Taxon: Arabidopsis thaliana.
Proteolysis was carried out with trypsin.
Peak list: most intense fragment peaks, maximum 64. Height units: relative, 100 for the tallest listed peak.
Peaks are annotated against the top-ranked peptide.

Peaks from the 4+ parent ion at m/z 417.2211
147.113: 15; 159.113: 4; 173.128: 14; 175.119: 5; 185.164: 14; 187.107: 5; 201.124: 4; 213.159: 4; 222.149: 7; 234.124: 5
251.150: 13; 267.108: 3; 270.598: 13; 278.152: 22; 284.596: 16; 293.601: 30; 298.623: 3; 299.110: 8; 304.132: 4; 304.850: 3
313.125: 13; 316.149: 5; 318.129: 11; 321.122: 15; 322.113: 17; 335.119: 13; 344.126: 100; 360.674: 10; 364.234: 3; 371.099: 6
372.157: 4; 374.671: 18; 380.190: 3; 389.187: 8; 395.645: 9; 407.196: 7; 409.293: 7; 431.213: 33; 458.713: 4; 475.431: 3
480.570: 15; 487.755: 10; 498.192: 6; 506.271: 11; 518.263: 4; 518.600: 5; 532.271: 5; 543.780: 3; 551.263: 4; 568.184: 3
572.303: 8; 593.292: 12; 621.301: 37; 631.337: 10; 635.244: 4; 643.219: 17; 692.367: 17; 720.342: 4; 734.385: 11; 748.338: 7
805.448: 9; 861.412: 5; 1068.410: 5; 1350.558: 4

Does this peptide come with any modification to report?
None to report.

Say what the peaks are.
m/z 147.113: y1
m/z 278.152: y2
m/z 316.149: int SVE
m/z 364.234: b3
m/z 380.190: int LHE
m/z 389.187: y3-H2O
m/z 407.196: y3
m/z 431.213: b8++
m/z 480.570: y13+++
m/z 487.755: b9++
m/z 506.271: y4
m/z 518.263: y14+++
m/z 518.600: y14+++ isotope
m/z 543.780: y10++
m/z 593.292: y5
m/z 692.367: y6
m/z 720.342: y13++
m/z 805.448: y7
m/z 861.412: b8

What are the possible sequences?
LLHESSGHIVSVEMK, probability 0.99